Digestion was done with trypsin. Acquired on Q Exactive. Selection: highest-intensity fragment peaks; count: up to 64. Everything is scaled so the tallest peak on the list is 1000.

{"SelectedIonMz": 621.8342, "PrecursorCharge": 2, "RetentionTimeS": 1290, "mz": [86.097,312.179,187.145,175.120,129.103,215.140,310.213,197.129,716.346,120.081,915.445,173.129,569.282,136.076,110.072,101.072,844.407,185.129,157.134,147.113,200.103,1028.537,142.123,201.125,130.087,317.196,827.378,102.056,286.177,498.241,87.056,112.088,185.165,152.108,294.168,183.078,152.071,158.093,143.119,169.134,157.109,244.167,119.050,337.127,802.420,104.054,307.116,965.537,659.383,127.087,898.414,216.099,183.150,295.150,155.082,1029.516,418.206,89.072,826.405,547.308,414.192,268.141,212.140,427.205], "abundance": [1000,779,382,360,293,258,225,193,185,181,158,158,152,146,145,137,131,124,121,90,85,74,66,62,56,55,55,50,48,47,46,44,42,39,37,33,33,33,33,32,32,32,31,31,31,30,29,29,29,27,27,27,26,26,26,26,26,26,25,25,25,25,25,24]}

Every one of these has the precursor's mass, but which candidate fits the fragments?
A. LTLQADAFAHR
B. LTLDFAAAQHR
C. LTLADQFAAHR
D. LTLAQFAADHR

(D)

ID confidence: very high, 99%
Peak assignments: 175.120: y1, 312.179: y2, 427.205: y3, 498.241: y4, 569.282: y5, 716.346: y6, 844.407: y7, 915.445: y8, 1028.537: y9, 215.140: b2, 157.109: y1-H2O, 158.093: y1-NH3, 294.168: y2-H2O, 295.150: y2-NH3, 826.405: y7-H2O, 827.378: y7-NH3, 414.192: y7-NH3(2+), 898.414: y8-NH3, 197.129: b2-H2O, 310.213: b3-H2O, 187.145: a2, 157.134: internal-LA-CO, 185.129: internal-LA, 200.103: internal-AQ, 286.177: internal-TLA, 418.206: internal-AQFA, 86.097: immonium L/I, 101.072: immonium Q, 110.072: immonium H, 112.088: immonium R-NH3, 120.081: immonium F